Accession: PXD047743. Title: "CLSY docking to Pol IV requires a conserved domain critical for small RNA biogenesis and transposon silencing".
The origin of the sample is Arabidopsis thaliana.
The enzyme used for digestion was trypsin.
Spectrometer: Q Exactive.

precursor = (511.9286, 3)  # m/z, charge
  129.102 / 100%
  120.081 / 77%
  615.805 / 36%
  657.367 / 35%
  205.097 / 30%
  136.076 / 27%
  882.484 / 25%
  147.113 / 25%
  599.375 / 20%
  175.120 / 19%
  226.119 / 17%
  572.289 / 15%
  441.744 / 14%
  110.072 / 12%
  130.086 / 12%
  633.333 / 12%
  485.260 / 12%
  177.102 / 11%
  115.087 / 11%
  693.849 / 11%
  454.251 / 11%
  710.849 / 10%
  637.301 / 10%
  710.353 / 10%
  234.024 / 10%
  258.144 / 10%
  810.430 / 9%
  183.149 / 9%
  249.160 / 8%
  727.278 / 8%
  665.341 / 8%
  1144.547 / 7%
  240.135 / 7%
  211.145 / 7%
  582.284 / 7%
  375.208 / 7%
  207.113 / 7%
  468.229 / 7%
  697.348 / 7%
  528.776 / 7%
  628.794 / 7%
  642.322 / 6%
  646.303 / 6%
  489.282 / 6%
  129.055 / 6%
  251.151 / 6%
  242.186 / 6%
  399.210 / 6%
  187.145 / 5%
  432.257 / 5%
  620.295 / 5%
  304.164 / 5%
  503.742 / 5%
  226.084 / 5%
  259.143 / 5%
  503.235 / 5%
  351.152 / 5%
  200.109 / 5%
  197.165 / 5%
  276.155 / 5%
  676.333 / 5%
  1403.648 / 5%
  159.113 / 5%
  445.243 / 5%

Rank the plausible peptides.
* FGVSSSSPQPQKER | almost certain, 99%

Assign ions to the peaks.
120.081 is imm. F, 175.120 is y1, 177.102 is a2, 205.097 is b2, 304.164 is b3, 432.257 is y3, 441.744 is y7^2, 485.260 is y8^2, 528.776 is y9^2, 572.289 is y10^2, 615.805 is b12^2, 657.367 is y5, 665.341 is y12^2, 693.849 is y13^2, 882.484 is y7

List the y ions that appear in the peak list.
y1, y3, y5, y7, y8, y9, y10, y12 and y13.

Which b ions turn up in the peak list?
b2, b3 and b12.

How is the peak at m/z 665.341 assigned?
That peak, m/z 665.341, is y12^2: the last 12 residues (VSSSSPQPQKER), charge 2+.

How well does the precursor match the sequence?
The theoretical m/z is 511.9267, which gives an error of +3.7 ppm.